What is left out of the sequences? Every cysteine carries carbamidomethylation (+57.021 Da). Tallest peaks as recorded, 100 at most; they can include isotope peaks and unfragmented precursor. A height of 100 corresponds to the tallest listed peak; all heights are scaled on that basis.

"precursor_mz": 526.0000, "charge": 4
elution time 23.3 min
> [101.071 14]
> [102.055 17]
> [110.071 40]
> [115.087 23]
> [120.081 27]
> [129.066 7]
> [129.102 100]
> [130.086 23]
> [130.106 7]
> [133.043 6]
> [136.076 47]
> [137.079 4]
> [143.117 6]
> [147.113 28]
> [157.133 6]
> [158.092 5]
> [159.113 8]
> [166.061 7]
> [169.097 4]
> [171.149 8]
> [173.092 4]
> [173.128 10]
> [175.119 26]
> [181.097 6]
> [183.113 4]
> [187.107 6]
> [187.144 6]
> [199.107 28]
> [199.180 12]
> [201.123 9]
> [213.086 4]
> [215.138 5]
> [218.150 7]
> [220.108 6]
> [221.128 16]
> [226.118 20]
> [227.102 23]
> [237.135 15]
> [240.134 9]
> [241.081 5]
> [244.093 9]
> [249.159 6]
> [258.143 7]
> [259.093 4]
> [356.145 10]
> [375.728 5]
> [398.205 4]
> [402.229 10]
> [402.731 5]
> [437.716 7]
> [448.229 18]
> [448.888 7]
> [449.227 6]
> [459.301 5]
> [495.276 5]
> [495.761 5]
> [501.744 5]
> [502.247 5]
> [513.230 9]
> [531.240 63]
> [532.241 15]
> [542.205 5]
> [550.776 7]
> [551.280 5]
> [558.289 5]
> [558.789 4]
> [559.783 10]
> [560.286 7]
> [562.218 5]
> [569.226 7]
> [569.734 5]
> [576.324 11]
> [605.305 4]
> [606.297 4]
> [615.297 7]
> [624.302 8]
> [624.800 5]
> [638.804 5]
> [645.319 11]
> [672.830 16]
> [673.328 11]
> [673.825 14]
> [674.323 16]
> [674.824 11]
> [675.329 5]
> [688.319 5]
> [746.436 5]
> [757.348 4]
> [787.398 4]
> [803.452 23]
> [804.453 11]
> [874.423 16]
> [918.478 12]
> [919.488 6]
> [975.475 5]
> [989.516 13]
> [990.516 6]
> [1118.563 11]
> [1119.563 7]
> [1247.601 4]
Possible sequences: {"KEASDPQ(deam)PEEADGGLKSWR": 0.85, "KEASDPQPEEADGGLKSWR with an M+1 precursor": 0.15}
Monoisotopic mass: 2099.9760 Da
Mass error: -2.4 ppm
Explained intensity: 38%
Backbone bonds with an ion: 12 of 18
From protein: F-actin-capping protein subunit alpha-1 (CAPZA1, P52907)
Peaks accounted for for the leading candidate:
Imm-E	102.06
y1-NH3	158.09
y1	175.12
b2-H2O	240.13
internal-ADG	244.09
b2	258.14
internal-Q(deam)PE	356.15
b4-H2O	398.21
y7^2+	402.23
y7^2+ M+1	402.73
y3	448.23
y12^3+	448.89
y12^3+ M+1	449.23
b5-H2O	513.23
b5	531.24
b5 M+1	532.24
internal-PEEAD	542.21
y10-H2O^2+	550.78
y10-H2O^2+ M+1	551.28
y10^2+	559.78
y10^2+ M+1	560.29
y4	576.32
y11^2+	624.30
y11^2+ M+1	624.80
y12^2+	672.83
y12^2+ M+1	673.33
y12^2+ M+2	673.83
y12^2+ M+3	674.32
y6	746.44
y7	803.45
y7 M+1	804.45
y8	918.48
y8 M+1	919.49
y9	989.52
y9 M+1	990.52
y10	1118.56
y10 M+1	1119.56
y11	1247.60

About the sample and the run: Source species: Homo sapiens. Breast tumor biopsy proteomes were interpreted against reference proteome profiles of primary mammary fibroblasts (quiescent, TGFβ- or IL-1β-treated) and of a breast carcinoma cell line. This dataset holds the reference profile of untreated ZR-75-1 breast cancer cells, cytoplasmic fraction, analysed by label-free shotgun proteomics. Sample conditions: strain: ZR-75-1; material: cultured breast cancer cells; health: breast carcinoma cell line; method: label-free LC-MS/MS, Q Exactive. Peptides were generated by digestion with trypsin. Fragmentation type: HCD.